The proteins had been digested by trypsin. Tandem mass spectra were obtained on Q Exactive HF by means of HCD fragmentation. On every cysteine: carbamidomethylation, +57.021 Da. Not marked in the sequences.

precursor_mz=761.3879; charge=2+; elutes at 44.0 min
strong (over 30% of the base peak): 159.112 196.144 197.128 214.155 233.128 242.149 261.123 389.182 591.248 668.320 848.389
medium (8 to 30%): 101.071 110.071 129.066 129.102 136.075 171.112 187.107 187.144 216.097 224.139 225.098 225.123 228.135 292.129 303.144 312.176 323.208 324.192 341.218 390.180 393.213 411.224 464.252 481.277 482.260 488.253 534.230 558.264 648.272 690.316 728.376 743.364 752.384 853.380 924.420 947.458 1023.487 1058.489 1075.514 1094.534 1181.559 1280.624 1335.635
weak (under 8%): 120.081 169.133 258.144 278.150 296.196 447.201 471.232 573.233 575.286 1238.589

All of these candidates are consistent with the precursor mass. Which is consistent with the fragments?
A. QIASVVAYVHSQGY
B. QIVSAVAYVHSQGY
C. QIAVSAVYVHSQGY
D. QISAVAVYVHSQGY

Answer: B
Per candidate, the matched b and y ions number 7 for A, 10 for B, 6 for C and 6 for D.

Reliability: very strong, 99%
Assigned peaks:
* 591.248 = y(5)
* 690.316 = y(6)
* 853.380 = y(7)
* 924.420 = y(8)
* 1023.487 = y(9)
* 1094.534 = y(10)
* 1181.559 = y(11)
* 1280.624 = y(12)
* 242.149 = b(2)
* 341.218 = b(3)
* 573.233 = y(5)-H2O
* 224.139 = b(2)-H2O
* 225.123 = b(2)-NH3
* 323.208 = b(3)-H2O
* 324.192 = b(3)-NH3
* 411.224 = b(4)-NH3
* 481.277 = b(5)-H2O
* 482.260 = b(5)-NH3
* 101.071 = a(1)
* 214.155 = a(2)
* 752.384 = precursor-H2O²⁺
* 159.112 = internal VS-CO
* 171.112 = internal AV
* 187.107 = internal VS
* 216.097 = internal SQ
* 225.098 = internal HS
* 258.144 = internal VSA
* 471.232 = internal AYVH
* 110.071 = immonium H
* 136.075 = immonium Y